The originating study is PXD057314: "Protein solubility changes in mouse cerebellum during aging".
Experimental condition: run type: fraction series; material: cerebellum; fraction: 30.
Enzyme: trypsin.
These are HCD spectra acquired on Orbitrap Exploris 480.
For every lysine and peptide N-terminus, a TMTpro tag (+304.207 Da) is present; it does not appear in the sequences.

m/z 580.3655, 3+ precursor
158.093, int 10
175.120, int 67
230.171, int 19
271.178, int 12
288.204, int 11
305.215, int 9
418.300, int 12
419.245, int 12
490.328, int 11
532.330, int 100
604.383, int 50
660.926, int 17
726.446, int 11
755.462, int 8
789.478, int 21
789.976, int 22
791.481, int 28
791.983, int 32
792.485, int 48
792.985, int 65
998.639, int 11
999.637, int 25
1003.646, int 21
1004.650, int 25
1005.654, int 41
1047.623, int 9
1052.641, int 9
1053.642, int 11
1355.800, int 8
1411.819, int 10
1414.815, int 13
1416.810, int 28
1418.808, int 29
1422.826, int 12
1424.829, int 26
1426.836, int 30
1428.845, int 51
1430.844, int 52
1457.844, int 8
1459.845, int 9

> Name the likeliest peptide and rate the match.
#1 LEKLDIMIR: firm, 99%

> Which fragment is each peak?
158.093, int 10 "y1-NH3"
175.120, int 67 "y1"
230.171, int 19 "?"
271.178, int 12 "y2-NH3"
288.204, int 11 "y2"
305.215, int 9 "cleaved tag"
418.300, int 12 "b1"
419.245, int 12 "y3"
490.328, int 11 "b3^2+"
532.330, int 100 "y4"
604.383, int 50 "b5^2+"
660.926, int 17 "b6^2+"
726.446, int 11 "b7^2+"
755.462, int 8 "?"
789.478, int 21 "?"
789.976, int 22 "?"
791.481, int 28 "?"
791.983, int 32 "?"
792.485, int 48 "?"
792.985, int 65 "?"
998.639, int 11 "?"
999.637, int 25 "?"
1003.646, int 21 "?"
1004.650, int 25 "?"
1005.654, int 41 "?"
1047.623, int 9 "?"
1052.641, int 9 "?"
1053.642, int 11 "?"
1355.800, int 8 "?"
1411.819, int 10 "?"
1414.815, int 13 "?"
1416.810, int 28 "?"
1418.808, int 29 "?"
1422.826, int 12 "?"
1424.829, int 26 "?"
1426.836, int 30 "?"
1428.845, int 51 "?"
1430.844, int 52 "?"
1457.844, int 8 "?"
1459.845, int 9 "?"

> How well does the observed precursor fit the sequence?
Computed m/z 580.3630, giving +4.3 ppm error.

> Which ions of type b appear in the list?
b1, b3, b5, b6 and b7.

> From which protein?
AP-1 complex subunit beta-1 (Ap1b1, O35643), residues 336 to 344; number of other genes with the same peptide: 1.

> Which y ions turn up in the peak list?
y1, y2, y3 and y4.